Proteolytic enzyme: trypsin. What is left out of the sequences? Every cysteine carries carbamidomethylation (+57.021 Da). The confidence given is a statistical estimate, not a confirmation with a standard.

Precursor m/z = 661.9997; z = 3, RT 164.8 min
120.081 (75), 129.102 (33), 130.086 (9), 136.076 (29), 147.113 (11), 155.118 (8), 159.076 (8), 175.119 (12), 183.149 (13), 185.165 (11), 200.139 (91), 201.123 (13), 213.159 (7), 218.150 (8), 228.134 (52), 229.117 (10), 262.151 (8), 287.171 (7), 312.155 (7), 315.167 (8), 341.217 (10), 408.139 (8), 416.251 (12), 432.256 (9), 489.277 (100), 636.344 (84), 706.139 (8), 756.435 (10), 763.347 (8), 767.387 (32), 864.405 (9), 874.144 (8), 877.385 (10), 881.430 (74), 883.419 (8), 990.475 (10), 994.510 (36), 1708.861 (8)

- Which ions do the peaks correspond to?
  - 175.119: y1
- 262.151: y2
- 432.256: y4
- 489.277: y5
- 636.344: y6
- 767.387: y7
- 881.430: y8
- 994.510: y9
- 228.134: b2
- 341.217: b3
- 877.385: b7
- 990.475: b8
- 864.405: y8-NH3
- 200.139: a2
- 201.123: internal IS
- 229.117: internal ID
- 315.167: internal GGIS
- 408.139: internal DYE
- 120.081: F immonium
- 136.076: Y immonium

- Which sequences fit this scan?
  NIIDYEEILNMFGGISR
Certainty: confident
Other contenders: none